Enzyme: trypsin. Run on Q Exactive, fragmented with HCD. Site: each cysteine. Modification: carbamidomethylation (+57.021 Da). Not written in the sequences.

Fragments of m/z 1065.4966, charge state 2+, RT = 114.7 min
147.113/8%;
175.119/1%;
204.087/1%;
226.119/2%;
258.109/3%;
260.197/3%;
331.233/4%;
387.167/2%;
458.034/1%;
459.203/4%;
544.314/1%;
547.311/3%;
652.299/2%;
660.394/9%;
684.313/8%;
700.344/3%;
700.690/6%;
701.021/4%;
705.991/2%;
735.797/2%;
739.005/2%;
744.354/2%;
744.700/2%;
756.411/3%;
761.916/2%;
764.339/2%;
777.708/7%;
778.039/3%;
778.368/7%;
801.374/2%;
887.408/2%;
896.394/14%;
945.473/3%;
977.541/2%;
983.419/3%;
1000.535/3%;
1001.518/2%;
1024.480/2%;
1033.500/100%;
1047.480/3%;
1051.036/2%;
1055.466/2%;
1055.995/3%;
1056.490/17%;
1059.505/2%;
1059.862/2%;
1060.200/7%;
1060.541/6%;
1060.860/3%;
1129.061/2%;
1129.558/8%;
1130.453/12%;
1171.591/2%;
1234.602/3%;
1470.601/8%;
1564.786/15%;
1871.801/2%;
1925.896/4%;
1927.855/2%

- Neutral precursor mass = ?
  The calculation (m/z − 1.00728) × 2 returns 2128.979 Da.

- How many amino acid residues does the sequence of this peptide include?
  Its length is 18 residues.

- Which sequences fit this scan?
  1. (+42.01)-MERPQPDSM(+15.99)PQDLSEALK (99%)

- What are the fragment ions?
  147.113 -> y1+, 260.197 -> y2+, 331.233 -> y3+, 459.203 -> b3+, 547.311 -> y5+, 660.394 -> y6+, 684.313 -> b5+, 735.797 -> b12++, 764.339 -> b6-NH3+, 896.394 -> b7+, 983.419 -> b8+, 1000.535 -> y9+, 1033.500 -> precursor-CH4SO++, 1056.490 -> precursor-H2O++, 1129.558 -> y10-H2O+, 1130.453 -> b9+, 1234.602 -> y11+, 1470.601 -> b12+

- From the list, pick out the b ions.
  b3, b5, b7, b8, b9 and b12.

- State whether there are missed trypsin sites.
  No missed sites.